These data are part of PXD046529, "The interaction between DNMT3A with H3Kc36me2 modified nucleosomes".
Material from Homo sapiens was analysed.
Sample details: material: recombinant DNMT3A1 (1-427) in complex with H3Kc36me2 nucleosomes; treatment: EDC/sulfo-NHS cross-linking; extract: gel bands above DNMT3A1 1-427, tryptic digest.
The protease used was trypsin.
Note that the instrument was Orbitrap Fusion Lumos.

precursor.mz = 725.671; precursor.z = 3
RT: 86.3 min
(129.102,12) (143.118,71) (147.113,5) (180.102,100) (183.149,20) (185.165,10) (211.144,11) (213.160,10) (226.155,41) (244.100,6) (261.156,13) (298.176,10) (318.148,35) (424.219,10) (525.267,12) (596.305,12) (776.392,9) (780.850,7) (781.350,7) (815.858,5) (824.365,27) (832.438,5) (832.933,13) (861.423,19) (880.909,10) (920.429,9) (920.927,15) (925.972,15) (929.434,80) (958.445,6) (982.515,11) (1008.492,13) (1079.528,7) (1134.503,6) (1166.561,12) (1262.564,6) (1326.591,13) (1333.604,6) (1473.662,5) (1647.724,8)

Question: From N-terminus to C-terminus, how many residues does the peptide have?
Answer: Length: 18 residues.

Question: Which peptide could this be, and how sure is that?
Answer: (cam)-LM(ox)PLSSFC(cam)SAFHQATYNK
Assignment confidence: good, 85%

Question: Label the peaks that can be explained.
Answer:
y1	147.113
y2	261.156
y3	424.219
y4	525.267
y5	596.305
y7	861.423
y8	1008.492
y9	1079.528
y10	1166.561
y11	1326.591
y12	1473.662
y13^2	780.850
y14	1647.724
y14^2	824.365
y15^2	880.909
y16^2	929.434
b2	318.148
y1-H2O	129.102
y14-NH3^2	815.858
y16-H2O^2	920.429
y16-NH3^2	920.927
b13-H2O^2	781.350
a1	143.118
PL-CO internal	183.149
PL internal	211.144
PLS internal	298.176

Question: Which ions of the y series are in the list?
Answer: y1, y2, y3, y4, y5, y7, y8, y9, y10, y11, y12, y13, y14, y15 and y16.

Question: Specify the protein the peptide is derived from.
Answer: DNA (cytosine-5)-methyltransferase 3A (DNMT3A, Q9Y6K1), residues 344 to 361.

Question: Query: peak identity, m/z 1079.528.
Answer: m/z 1079.528 = y9; the last 9 residues (AFHQATYNK), charge 1+.